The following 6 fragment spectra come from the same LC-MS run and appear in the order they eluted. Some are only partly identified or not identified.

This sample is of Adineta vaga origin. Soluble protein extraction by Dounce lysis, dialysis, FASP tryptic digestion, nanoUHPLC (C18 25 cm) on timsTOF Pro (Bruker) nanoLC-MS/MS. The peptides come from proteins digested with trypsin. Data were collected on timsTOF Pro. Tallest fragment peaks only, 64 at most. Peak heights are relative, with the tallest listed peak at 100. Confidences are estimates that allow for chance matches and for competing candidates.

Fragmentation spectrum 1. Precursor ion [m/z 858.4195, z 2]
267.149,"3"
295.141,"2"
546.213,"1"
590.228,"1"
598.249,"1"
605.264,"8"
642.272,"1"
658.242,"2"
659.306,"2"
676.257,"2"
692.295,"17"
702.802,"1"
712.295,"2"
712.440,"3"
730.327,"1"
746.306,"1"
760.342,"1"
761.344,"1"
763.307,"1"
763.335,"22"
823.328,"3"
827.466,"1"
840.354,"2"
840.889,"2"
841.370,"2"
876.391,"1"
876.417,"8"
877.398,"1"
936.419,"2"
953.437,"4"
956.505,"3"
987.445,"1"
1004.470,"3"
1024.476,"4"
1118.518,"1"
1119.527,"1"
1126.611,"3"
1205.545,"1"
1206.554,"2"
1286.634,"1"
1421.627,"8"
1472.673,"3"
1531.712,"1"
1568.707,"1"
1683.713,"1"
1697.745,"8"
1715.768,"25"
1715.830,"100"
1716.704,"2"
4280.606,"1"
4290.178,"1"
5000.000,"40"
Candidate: GKDEC[Carbamidomethyl]GIEDGIVAGAPK, probability 90%
Formula: C71H118N20O27S; Theoretical neutral mass: 1714.8196 Da; Share of listed intensity explained: 37%; Measured neutral mass: 1714.824 Da
Fragment ions: b5 590.228, y8 712.440, b7 760.342, y9 827.466, y10 956.505, y12 1126.611, y13 1286.634, b15 1472.673, precursor 1715.830

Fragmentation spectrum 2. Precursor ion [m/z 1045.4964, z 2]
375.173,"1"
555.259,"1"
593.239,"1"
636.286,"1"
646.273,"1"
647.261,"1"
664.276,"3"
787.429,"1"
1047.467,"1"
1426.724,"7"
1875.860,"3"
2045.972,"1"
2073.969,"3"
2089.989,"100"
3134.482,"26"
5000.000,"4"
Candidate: TLC[Carbamidomethyl]MSAPQGEIDAETNKPK, probability 90%
Formula: C86H144N24O32S2; Theoretical neutral mass: 2088.9820 Da; Share of listed intensity explained: 76%; Measured neutral mass: 2088.978 Da
Fragment ions: b3 375.173, b5 593.239, a6 636.286, b6-H2O 646.273, b6 664.276, y7 787.429, y13 1426.724, y17 1875.860, precursor 2089.989

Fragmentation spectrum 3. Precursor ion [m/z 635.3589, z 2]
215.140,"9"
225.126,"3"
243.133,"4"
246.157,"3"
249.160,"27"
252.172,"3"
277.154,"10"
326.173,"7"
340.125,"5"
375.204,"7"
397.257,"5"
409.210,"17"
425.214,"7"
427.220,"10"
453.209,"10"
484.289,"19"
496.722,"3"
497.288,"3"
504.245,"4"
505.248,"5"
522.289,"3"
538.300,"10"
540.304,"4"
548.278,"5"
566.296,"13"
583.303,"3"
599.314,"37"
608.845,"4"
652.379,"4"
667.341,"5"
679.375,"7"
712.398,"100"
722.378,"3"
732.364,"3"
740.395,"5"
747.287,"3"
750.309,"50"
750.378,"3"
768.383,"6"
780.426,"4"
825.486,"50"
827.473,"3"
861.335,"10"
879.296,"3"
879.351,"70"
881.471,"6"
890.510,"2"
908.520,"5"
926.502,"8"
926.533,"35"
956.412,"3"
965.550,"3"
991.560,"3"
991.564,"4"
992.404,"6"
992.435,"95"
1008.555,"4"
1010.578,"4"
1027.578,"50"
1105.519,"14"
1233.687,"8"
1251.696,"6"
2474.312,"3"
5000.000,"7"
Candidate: ELTTILDSHLK, probability 99%
Formula: C56H96N14O19; Theoretical neutral mass: 1268.6976 Da; Share of listed intensity explained: 43%; Measured neutral mass: 1268.703 Da
Fragment ions: a2 215.140, b2-H2O 225.126, b2 243.133, b3-H2O 326.173, internal-DSH 340.125, y3 397.257, b4-H2O 427.220, internal-LDSH 453.209, y4 484.289, b5-H2O 540.304, y5 599.314, y6 712.398, y7 825.486, y8-H2O 908.520, y8 926.533, y9 1027.578

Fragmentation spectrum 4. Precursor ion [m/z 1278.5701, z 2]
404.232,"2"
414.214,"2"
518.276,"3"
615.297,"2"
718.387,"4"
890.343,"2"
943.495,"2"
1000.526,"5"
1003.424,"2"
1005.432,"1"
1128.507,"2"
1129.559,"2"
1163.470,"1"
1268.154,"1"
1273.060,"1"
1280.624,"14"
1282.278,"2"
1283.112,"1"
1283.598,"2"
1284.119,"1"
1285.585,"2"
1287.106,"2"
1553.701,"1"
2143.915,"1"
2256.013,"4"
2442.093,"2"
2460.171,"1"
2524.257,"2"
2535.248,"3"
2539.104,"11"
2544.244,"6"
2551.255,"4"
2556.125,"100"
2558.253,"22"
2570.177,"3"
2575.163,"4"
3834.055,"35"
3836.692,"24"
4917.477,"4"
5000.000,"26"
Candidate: NWLNSC[Carbamidomethyl]DIC[Carbamidomethyl]YTEGPQSLNWAK, probability 45%; NWLNSC[Carbamidomethyl]DLC[Carbamidomethyl]YTEGPQSLNWAK, probability 45%
Measured neutral mass: 2555.126 Da
Fragment ions under the best match: y3 404.232, b3 414.214, y4 518.276, b5 615.297, y6 718.387, b7 890.343, y8 943.495, y9 1000.526, b8 1003.424, y19(2+) 1128.507, y10 1129.559, b9 1163.470, y13 1553.701, y19 2256.013, y20 2442.093, precursor 2556.125

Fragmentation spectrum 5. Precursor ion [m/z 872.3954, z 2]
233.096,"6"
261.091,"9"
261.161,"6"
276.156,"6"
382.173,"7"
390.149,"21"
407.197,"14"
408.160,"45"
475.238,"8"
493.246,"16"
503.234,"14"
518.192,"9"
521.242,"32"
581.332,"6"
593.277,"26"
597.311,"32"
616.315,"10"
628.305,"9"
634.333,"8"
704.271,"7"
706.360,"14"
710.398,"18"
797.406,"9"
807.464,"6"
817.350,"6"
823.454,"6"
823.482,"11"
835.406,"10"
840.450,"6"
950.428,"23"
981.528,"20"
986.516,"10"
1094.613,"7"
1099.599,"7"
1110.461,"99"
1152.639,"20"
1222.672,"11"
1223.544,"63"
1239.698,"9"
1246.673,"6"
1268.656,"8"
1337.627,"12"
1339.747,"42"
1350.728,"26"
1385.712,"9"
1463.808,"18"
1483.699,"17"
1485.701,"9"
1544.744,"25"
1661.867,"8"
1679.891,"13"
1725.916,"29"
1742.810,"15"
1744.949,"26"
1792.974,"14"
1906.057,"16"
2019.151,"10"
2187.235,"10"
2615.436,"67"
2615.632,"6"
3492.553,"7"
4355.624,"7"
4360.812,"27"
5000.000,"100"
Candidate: EMFLIC[Carbamidomethyl]DELWMEK, probability 99%
Formula: C78H118N16O23S3; Theoretical neutral mass: 1742.7718 Da; Share of listed intensity explained: 38%; Measured neutral mass: 1742.776 Da
Fragment ions: a2 233.096, b2 261.091, y2 276.156, b3-H2O 390.149, y3 407.197, b3 408.160, a4 493.246, b4-H2O 503.234, internal-IC[Carbamidomethyl]DE 518.192, b4 521.242, y4 593.277, b5-H2O 616.315, b5 634.333, y5 706.360, y6 835.406, y7 950.428, y8 1110.461, y9 1223.544, y11 1483.699
Further peaks fit a co-eluting peptide: HGPHPASLIALQQISELLLPHTSR (3+), giving y5 597.311, y6 710.398, b8 797.406, y7 823.482, b10 981.528, b11 1094.613, y10 1152.639, b12 1222.672, b13 1350.728, b14 1463.808, b16 1679.891, b17 1792.974, b18 1906.057, b19 2019.151

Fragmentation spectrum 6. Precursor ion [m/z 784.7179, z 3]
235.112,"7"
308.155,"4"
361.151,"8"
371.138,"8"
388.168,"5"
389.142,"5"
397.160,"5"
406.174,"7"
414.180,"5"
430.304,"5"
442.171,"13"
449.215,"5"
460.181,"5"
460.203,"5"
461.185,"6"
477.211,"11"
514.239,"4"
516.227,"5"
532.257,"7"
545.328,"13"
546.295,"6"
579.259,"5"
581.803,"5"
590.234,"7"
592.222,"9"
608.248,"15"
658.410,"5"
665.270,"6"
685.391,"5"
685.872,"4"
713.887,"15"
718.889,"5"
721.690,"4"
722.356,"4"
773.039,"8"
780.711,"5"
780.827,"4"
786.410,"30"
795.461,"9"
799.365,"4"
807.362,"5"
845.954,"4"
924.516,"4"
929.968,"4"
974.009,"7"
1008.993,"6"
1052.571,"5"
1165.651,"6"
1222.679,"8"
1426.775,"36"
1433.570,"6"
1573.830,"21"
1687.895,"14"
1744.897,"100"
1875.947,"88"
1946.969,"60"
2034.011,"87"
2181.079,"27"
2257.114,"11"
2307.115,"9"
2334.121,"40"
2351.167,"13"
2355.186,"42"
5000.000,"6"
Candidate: GNFSAMGNFGFGIQEHIDLGIK, probability 99%
Formula: C106H158N28O31S; Theoretical neutral mass: 2351.1369 Da; Share of listed intensity explained: 66%; Measured neutral mass: 2351.132 Da
Fragment ions: b4-H2O 388.168, b4-NH3 389.142, b4 406.174, y4 430.304, a5 449.215, b5-NH3 460.181, b5 477.211, y5 545.328, b6-H2O 590.234, b6 608.248, y6 658.410, b7 665.270, y12(2+) 685.391, y13(2+) 713.887, y7 795.461, y8 924.516, y17-NH3(2+) 929.968, y18(2+) 974.009, y19-NH3(2+) 1008.993, y9 1052.571, y10 1165.651, y11 1222.679, y13 1426.775, y14 1573.830, y15 1687.895, y16 1744.897, y17 1875.947, y18 1946.969, y19 2034.011, y20 2181.079